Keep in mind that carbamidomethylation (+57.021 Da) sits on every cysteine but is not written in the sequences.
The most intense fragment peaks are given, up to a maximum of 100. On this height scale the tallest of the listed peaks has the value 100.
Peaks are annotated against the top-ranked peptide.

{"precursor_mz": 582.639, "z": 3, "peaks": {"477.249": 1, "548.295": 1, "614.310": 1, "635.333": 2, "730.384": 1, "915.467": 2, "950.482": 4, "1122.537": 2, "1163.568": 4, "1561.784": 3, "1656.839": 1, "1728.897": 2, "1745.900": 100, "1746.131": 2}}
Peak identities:
  477.249 y(4)
  614.310 y(5)
  915.467 y(7)
  1561.784 y(12)
  730.384 b(6)
  635.333 b(10)²⁺
  1656.839 y(13)-H2O
  1745.900 p
Ranking:
#1 ALERPYTSK[+86.0368]HSWGK (about even)

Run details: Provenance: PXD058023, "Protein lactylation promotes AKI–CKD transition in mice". Organism of origin: Mus musculus. Recorded for this sample: material: kidney. Digestion: trypsin. MS used: timsTOF Pro. Charge deconvolution was applied to those fragments whose charge was readable.